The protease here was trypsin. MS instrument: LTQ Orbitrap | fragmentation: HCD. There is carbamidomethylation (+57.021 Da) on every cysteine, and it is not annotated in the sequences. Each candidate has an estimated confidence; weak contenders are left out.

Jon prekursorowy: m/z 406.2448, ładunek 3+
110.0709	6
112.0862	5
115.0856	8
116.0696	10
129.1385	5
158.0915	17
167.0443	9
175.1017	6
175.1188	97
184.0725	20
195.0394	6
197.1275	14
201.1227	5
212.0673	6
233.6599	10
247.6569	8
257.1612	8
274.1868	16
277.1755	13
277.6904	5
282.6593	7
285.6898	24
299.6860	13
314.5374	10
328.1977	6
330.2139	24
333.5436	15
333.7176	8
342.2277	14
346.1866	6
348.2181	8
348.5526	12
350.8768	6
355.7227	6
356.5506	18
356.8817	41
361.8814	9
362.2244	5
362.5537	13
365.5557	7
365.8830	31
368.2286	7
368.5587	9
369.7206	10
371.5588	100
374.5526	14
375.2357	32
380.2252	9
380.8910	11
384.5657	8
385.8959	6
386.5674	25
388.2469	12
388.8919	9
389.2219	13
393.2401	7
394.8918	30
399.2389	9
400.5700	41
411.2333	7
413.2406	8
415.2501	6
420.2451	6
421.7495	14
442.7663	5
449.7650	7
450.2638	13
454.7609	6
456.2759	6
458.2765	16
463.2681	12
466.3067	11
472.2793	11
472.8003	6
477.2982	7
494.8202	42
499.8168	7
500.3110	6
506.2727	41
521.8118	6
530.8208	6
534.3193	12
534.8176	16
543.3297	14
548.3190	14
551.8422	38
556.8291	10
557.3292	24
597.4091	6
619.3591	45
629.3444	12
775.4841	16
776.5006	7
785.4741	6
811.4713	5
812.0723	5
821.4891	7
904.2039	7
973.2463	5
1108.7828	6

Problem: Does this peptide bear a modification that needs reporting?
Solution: Yes, it has dimethylation on K4 and dimethylation on K5.

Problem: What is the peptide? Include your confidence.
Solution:
* NNGK[Dimethyl]K[Dimethyl]LMTVR, 0.90

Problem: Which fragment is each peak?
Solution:
- imm R-NH3, 112.0862
- y1-NH3, 158.0915
- y1, 175.1188
- b2-NH3, 212.0673
- y2-NH3, 257.1612
- y2, 274.1868
- b5 2+, 299.6860
- internal NGK[Dimethyl], 328.1977
- y8 3+, 330.2139
- y9 3+, 368.2286
- y3, 375.2357
- y6 2+, 388.2469
- precursor-NH3 3+, 400.5700
- b7-NH3 2+, 413.2406
- b7 2+, 421.7495
- b8-H2O 2+, 463.2681
- y7 2+, 466.3067
- y8 2+, 494.8202
- y4, 506.2727
- b9 2+, 521.8118
- y9-NH3 2+, 543.3297
- y9 2+, 551.8422
- y5, 619.3591
- y6, 775.4841